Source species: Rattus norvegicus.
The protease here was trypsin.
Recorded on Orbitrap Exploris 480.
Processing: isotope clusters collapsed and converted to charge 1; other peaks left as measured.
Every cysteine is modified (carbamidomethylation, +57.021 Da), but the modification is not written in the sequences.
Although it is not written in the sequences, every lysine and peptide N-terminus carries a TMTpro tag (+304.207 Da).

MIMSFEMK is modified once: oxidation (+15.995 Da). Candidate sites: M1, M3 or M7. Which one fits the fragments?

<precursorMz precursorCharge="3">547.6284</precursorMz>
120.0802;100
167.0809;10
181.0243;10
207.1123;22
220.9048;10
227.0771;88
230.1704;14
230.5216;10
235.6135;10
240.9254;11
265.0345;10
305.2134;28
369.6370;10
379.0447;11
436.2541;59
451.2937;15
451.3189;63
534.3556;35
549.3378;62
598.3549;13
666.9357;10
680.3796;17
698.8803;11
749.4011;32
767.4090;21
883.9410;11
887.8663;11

Modified at M7: MIMSFEM(+15.99)K. It is M7, and not M3, that fits y2+ at 598.3549, b3+ at 680.3796 and b4+ at 767.4090. Judged by b1+ at 436.2541, b2+ at 549.3378 and b4+ at 767.4090, the fit is to M7 and not to M1.

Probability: 99%
Assignments: 120.0802 -> imm. F, 305.2134 -> intact tag, 436.2541 -> b1+, 451.3189 -> y1+, 534.3556 -> y2-CH4SO+, 549.3378 -> b2+, 598.3549 -> y2+, 680.3796 -> b3+, 749.4011 -> b4-H2O+, 767.4090 -> b4+